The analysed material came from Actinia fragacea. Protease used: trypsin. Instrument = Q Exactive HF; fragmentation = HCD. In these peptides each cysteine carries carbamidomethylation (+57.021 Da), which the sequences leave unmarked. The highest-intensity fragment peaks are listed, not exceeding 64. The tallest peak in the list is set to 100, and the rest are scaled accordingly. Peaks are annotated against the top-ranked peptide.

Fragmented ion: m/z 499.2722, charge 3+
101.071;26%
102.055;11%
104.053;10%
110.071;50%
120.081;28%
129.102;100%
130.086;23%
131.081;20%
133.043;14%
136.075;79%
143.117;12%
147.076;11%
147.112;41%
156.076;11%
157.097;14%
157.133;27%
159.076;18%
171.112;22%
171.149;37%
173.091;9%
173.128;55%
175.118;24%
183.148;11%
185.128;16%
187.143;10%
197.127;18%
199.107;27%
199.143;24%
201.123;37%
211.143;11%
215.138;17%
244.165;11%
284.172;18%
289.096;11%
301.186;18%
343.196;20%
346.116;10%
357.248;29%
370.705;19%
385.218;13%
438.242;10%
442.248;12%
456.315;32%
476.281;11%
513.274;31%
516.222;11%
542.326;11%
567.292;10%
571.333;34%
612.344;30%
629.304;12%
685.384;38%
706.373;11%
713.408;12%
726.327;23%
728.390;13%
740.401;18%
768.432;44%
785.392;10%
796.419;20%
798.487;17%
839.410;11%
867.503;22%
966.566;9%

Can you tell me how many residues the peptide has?
Length: 15 residues.

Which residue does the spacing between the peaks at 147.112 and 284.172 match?
Spacing 137.060 -> histidine (H), residue mass 137.059.

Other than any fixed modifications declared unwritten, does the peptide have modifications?
No modifications to list.

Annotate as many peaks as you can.
y1 +K at 147.112, y2 +H at 284.172, y3 +T at 385.218, y5 +GA at 513.274, y6 +V at 612.344, y8 +GV at 768.432, y9 +V at 867.503, y10 +V at 966.566, b2 +IA at 185.128, b6 at 629.304, b8 +VG at 785.392, y1-H2O at 129.102, y1-NH3 at 130.086, y4-H2O at 438.242, a2 at 157.133, internal AGC at 289.096, internal GCQ at 346.116, imm. Q at 101.071, imm. H at 110.071, imm. C(cam) at 133.043

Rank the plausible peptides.
1. IAGCQVVGVVGATHK (0.99)